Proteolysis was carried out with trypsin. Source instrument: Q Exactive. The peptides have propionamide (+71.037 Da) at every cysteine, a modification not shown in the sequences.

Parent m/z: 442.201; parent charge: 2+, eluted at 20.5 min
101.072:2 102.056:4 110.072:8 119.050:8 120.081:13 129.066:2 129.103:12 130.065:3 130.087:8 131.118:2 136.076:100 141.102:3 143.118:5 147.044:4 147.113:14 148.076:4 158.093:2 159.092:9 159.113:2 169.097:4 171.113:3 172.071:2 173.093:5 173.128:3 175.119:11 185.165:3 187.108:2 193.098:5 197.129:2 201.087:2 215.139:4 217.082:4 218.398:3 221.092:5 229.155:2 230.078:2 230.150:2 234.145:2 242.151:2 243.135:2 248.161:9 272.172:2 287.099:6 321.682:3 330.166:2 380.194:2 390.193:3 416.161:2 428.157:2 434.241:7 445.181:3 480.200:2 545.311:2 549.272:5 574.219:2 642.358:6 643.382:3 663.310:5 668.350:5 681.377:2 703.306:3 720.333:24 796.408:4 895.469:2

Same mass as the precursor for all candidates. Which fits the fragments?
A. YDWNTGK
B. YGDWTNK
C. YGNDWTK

C, YGNDWTK.

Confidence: almost certain
Matched peaks:
* 136.08 = Y immonium
* 720.33 = y6
* 147.11 = y1
* 129.10 = y1-18
* 248.16 = y2
* 159.09 = W immonium
* 130.09 = y1-17
* 434.24 = y3
* 287.10 = int(GND)
* 193.10 = a2
* 221.09 = b2
* 663.31 = y5
* 549.27 = y4
* 703.31 = y6-17
* 230.08 = int(ND)
* 172.07 = int(GN)
* 230.15 = y2-18